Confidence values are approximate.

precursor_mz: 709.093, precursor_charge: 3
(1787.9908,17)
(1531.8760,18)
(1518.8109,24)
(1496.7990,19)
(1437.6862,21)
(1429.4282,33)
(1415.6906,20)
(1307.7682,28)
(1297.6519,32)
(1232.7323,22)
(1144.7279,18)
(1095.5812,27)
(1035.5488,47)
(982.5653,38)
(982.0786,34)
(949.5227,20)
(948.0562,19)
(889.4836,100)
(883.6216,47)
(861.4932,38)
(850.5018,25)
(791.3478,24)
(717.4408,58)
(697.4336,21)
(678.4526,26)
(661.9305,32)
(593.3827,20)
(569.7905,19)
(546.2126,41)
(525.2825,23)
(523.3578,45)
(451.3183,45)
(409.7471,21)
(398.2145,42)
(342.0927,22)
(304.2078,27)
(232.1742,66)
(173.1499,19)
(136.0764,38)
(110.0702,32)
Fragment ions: 451.3183 -> y1, 883.6216 -> y2, 1144.7279 -> y4, 861.4932 -> y9^2, 850.5018 -> b5, 1095.5812 -> b7, 523.3578 -> a2
Hits:
#1 (tmtpro)-VFDAIMNFK(tmtpro)K(tmtpro): 99%
PTMs: a TMTpro tag on the N-terminus, a TMTpro tag on K9 and a TMTpro tag on K10 | Formula: C81[13C]21H164N16[15N]6O23S | Intensity explained: 19% | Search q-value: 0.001 | Organism: Homo sapiens | Observed mass: 2124.257 Da

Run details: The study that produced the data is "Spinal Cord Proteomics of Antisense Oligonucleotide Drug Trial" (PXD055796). The sample was prepared from Homo sapiens. Experimental condition: run type: fraction series; material: spinal cord tissue; extract: high-pH reversed-phase peptide fraction; fraction: 58. Enzymatic digestion was performed using trypsin. Instrument: Orbitrap Astral, HCD.